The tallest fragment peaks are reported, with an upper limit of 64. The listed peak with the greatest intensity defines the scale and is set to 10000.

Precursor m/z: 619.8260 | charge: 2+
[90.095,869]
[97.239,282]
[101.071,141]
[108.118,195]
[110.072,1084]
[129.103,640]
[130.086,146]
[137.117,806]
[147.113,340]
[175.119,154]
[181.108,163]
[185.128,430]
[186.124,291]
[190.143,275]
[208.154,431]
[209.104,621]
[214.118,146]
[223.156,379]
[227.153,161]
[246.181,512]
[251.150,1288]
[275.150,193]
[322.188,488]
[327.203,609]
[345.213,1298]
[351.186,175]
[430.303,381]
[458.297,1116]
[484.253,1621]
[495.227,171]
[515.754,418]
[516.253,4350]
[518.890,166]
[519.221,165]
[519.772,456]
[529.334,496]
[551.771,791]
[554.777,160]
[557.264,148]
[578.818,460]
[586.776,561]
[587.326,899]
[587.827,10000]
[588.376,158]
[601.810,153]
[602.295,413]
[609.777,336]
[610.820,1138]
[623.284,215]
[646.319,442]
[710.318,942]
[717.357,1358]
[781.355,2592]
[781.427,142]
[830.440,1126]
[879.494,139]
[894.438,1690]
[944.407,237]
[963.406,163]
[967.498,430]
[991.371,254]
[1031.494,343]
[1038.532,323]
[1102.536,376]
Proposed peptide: K[+8.0142]AHLASQYM[+15.9949]R[+10.0083]
ID confidence: confident, 99%
Modifications: a heavy SILAC label on K1, oxidation on M9 and a heavy SILAC label on R10
Chemical formula: C40[13C]12H85N11[15N]6O15S
Calculated monoisotopic mass: 1237.6356 Da
Intensity explained: 74%
Protein: Polyadenylate-binding protein (pAbp, P21187)
Stretches of unproven order: Y8-M9
Fragment assignments:
[90.095,869] (none)
[97.239,282] (none)
[101.071,141] (immonium Q)
[108.118,195] (none)
[110.072,1084] (immonium H)
[129.103,640] (none)
[130.086,146] (none)
[137.117,806] (none)
[147.113,340] (none)
[175.119,154] (none)
[181.108,163] (none)
[185.128,430] (y1+)
[186.124,291] (none)
[190.143,275] (b2-H2O+)
[208.154,431] (b2+)
[209.104,621] (none)
[214.118,146] (none)
[223.156,379] (none)
[227.153,161] (none)
[246.181,512] (none)
[251.150,1288] (none)
[275.150,193] (none)
[322.188,488] (int AHL)
[327.203,609] (b3-H2O+)
[345.213,1298] (b3+)
[351.186,175] (none)
[430.303,381] (a4+)
[458.297,1116] (b4+)
[484.253,1621] (y8-CH4SO++)
[495.227,171] (y3+)
[515.754,418] (none)
[516.253,4350] (y8++)
[518.890,166] (none)
[519.221,165] (none)
[519.772,456] (y9-CH4SO++)
[529.334,496] (b5+)
[551.771,791] (y9++)
[554.777,160] (none)
[557.264,148] (none)
[578.818,460] (none)
[586.776,561] (none)
[587.326,899] (none)
[587.827,10000] (prec-CH4SO++)
[588.376,158] (none)
[601.810,153] (none)
[602.295,413] (none)
[609.777,336] (none)
[610.820,1138] (prec-H2O++)
[623.284,215] (y4+)
[646.319,442] (y5-CH4SO+)
[710.318,942] (y5+)
[717.357,1358] (y6-CH4SO+)
[781.355,2592] (y6+)
[781.427,142] (none)
[830.440,1126] (y7-CH4SO+)
[879.494,139] (none)
[894.438,1690] (y7+)
[944.407,237] (none)
[963.406,163] (none)
[967.498,430] (y8-CH4SO+)
[991.371,254] (none)
[1031.494,343] (y8+)
[1038.532,323] (y9-CH4SO+)
[1102.536,376] (y9+)

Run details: Species: Drosophila melanogaster. Sample details: strain: S2R+; material: cells; silac mix: Hakai knockdown (heavy) vs lacZ control knockdown (light), forward. Enzyme: trypsin. Fragment spectra were generated by HCD and measured on Q Exactive Plus.